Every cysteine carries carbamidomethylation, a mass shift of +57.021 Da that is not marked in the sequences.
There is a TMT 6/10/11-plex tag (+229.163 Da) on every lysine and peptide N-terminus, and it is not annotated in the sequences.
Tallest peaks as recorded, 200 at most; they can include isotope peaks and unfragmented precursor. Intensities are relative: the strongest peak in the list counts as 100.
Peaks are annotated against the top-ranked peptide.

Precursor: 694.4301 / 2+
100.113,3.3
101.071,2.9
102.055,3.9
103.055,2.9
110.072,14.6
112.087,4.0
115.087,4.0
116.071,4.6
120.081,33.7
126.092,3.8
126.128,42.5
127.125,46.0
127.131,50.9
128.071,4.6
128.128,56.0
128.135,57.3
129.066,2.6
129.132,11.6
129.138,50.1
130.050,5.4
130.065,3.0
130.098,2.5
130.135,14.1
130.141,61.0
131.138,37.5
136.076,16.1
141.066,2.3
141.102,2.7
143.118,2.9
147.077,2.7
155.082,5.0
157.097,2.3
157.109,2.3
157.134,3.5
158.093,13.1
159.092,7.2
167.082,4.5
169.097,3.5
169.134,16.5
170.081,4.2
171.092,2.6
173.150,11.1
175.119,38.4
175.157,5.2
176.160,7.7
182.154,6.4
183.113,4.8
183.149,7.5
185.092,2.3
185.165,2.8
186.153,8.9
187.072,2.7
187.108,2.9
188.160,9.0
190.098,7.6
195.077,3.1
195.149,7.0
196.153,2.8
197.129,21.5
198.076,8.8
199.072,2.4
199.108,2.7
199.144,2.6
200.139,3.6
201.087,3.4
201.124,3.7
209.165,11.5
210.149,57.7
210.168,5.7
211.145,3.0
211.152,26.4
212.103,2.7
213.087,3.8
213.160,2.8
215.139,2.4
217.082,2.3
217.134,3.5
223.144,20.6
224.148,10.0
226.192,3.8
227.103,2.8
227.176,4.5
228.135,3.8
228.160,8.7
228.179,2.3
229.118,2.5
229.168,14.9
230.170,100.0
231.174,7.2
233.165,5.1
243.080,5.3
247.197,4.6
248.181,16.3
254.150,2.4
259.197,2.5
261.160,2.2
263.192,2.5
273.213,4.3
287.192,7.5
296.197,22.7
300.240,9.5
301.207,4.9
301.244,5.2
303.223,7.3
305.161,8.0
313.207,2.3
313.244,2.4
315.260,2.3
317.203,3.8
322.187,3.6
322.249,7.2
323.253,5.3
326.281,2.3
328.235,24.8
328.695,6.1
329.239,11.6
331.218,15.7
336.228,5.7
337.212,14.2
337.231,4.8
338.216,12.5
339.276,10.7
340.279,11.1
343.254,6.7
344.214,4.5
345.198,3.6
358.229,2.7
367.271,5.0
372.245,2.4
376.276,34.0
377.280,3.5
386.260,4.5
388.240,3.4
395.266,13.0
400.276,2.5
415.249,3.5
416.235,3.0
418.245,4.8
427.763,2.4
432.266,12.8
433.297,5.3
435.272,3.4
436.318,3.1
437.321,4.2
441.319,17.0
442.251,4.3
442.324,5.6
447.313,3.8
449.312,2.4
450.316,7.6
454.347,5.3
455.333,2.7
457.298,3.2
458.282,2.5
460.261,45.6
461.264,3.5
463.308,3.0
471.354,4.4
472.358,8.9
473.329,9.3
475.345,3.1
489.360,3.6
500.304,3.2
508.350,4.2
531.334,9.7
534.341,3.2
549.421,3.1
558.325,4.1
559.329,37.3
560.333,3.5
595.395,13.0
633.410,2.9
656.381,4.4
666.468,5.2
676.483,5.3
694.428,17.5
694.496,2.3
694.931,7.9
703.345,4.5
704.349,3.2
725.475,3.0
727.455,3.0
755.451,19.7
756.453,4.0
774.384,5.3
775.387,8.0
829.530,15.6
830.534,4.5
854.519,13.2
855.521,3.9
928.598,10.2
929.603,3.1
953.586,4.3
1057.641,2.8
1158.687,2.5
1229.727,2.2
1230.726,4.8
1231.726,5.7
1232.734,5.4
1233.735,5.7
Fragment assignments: 175.119 is y1 +R, 322.187 is y2 +F, 435.272 is y3 +L, 534.341 is y4 +V, 633.410 is y5 +V, 829.530 is y7 +PV, 928.598 is y8 +V, 1057.641 is y9 +E, 331.218 is b1 +T, 460.261 is b2 +E, 559.329 is b3 +V, 656.381 is b4 +P, 755.451 is b5 +V, 854.519 is b6 +V, 953.586 is b7 +V, 157.109 is y1-H2O, 158.093 is y1-NH3, 305.161 is y2-NH3, 418.245 is y3-NH3, 358.229 is y6-NH3(2+), 442.251 is b2-H2O, 303.223 is a1, 432.266 is a2, 531.334 is a3, 727.455 is a5, 694.428 is prec(2+), 296.197 is VPV internal, 395.266 is VPVV internal, 508.350 is PVVVL internal, 102.055 is imm E, 112.087 is imm R-NH3, 120.081 is imm F, 230.170 is intact tag, 126.128 is reporter, 127.125 is reporter, 127.131 is reporter, 128.128 is reporter, 128.135 is reporter, 129.132 is reporter, 129.138 is reporter, 130.135 is reporter, 130.141 is reporter, 131.138 is reporter, 231.174 is intact tag 13C, 461.264 is b2 13C, 560.333 is b3 13C, 694.931 is prec(2+) 13C, 756.453 is b5 13C, 830.534 is y7 13C, 855.521 is b6 13C, 929.603 is y8 13C
Peptide: TEVPVVVLFR
Estimated probability: 99%
Modifications: only the fixed ones
Molecular formula: C63[13C]4H111N14[15N]O16
Theoretical neutral mass: 1386.8438 Da
Precursor error: +1.3 ppm
Bond coverage: 9 of 9
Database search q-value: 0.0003

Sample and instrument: Organism: Emiliania huxleyi. Quantitative TMT proteomics of whole-cell Emiliania huxleyi proteome over a 24 hour light/dark cycle, and comparing calcifying C-cells with non-calcifying N-cells. The design samples time points across the diel cycle. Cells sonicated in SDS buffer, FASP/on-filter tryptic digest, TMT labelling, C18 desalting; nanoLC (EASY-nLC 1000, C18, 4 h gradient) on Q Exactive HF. enzyme=trypsin. Spectra were recorded on Q Exactive HF using HCD fragmentation.